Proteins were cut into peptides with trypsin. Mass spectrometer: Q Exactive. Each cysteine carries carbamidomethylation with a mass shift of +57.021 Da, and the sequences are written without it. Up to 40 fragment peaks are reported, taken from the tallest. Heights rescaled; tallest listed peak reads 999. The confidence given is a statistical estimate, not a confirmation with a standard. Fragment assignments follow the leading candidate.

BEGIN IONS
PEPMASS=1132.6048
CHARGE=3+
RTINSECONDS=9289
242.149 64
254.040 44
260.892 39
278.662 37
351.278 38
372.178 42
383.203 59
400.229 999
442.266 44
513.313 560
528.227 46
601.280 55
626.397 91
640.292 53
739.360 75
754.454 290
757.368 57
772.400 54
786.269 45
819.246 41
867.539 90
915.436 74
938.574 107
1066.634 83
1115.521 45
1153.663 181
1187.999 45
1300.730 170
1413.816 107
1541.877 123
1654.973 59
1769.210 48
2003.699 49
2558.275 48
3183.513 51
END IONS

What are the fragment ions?
400.229: y3 +PQR | 513.313: y4 +L | 626.397: y5 +I | 754.454: y6 +Q | 867.539: y7 +I | 938.574: y8 +A | 1066.634: y9 +Q | 1153.663: y10 +S | 1300.730: y11 +F | 1413.816: y12 +L | 1541.877: y13 +Q | 1654.973: y14 +L | 372.178: b3 +ELE | 601.280: b5 +TQ | 757.368: b7 +GV | 915.436: b9 +SA | 1115.521: b11 +AE | 383.203: y3-NH3 | 640.292: b6-H2O | 739.360: b7-H2O | 242.149: internal LQ

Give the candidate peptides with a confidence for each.
ELETQGVSAAEAGDLQAALQLFSQAIQILPQR (very likely)

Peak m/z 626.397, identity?
What appears at m/z 626.397 is y5, namely the last 5 residues (ILPQR), charge 1+.

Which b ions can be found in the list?
b3, b5, b7, b9 and b11.